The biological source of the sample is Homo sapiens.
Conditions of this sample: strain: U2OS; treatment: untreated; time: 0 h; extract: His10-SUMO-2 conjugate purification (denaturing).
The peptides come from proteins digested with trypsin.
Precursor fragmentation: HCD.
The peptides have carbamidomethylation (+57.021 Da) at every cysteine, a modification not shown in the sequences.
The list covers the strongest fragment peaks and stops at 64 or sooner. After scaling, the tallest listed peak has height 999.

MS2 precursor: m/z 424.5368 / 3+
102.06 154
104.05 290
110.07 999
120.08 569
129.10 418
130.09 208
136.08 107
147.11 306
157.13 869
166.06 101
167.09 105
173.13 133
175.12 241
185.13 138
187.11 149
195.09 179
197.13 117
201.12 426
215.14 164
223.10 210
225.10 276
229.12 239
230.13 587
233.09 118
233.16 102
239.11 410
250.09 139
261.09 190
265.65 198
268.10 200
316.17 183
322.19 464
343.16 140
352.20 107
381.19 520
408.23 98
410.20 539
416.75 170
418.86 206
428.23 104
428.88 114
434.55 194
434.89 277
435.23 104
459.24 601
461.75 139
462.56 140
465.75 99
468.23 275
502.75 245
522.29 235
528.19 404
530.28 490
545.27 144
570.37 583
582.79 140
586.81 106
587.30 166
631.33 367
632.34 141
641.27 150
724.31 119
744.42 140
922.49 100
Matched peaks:
m/z 175.12: y1 +R
m/z 322.19: y2 +F
m/z 459.24: y3 +H
m/z 230.13: y3++
m/z 530.28: y4 +A
m/z 265.65: y4++
m/z 631.33: y5 +T
m/z 316.17: y5++
m/z 744.42: y6 +L
m/z 502.75: y8++ +ME
m/z 381.19: y9+++ +H
m/z 268.10: b2 +[Carbamyl]-SH
m/z 528.19: b4 +ME
m/z 641.27: b5 +L
m/z 428.23: y7-H2O++
m/z 250.09: b2-H2O
m/z 724.31: b6-H2O
m/z 418.86: p-NH3+++
m/z 197.13: internal LT-H2O
m/z 215.14: internal LT
m/z 233.09: internal ME-CO
m/z 261.09: internal ME
m/z 102.06: E immonium
m/z 104.05: M immonium
m/z 110.07: H immonium
m/z 120.08: F immonium
Leading candidate: [Carbamyl]-SHMELTAHFR [confident, 99%]
Modifications: carbamylation on the N-terminus
Elemental formula: C54H82N18O16S
Monoisotopic mass: 1270.5877 Da
Mass error: +0.7 ppm
Share of listed intensity explained: 49%
Bonds covered: 8 of 9
Protein: E3 SUMO-protein ligase ZNF451 (ZNF451, Q9Y4E5)
Residues: 326-335